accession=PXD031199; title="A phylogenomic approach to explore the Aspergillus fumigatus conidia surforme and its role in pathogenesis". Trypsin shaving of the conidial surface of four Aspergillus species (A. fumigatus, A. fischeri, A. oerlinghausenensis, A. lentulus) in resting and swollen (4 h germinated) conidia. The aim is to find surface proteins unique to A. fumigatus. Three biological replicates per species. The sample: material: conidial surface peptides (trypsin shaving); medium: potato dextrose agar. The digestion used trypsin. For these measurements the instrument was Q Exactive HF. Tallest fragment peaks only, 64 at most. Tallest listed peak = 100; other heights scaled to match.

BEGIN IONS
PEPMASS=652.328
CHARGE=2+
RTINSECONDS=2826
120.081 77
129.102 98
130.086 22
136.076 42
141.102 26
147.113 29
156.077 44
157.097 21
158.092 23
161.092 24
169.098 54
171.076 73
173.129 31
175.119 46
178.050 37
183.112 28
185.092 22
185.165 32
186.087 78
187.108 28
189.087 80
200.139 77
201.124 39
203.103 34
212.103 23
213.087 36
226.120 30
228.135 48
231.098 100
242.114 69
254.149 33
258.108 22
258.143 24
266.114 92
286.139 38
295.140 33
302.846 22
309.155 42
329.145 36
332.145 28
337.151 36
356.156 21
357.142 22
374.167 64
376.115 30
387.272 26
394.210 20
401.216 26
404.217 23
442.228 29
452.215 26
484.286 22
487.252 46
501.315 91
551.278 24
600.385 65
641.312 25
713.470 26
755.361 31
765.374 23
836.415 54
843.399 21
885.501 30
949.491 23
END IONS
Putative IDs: {"EGPALAVDFQEK": 0.99}
Calculated monoisotopic mass: 1302.6456 Da
Backbone bonds with an ion: 6 of 11
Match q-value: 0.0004
Residues whose order the peaks leave open: E1-A4, V7-D8, Q10-E11
Peak annotations:
Imm-F 120.081
y1-H2O 129.102
y1-NH3 130.086
y1 147.113
y2-H2O 258.143
b3-H2O 266.114
b4-H2O 337.151
y3 404.217
y4 551.278
y6 765.374
y7 836.415
y8 949.491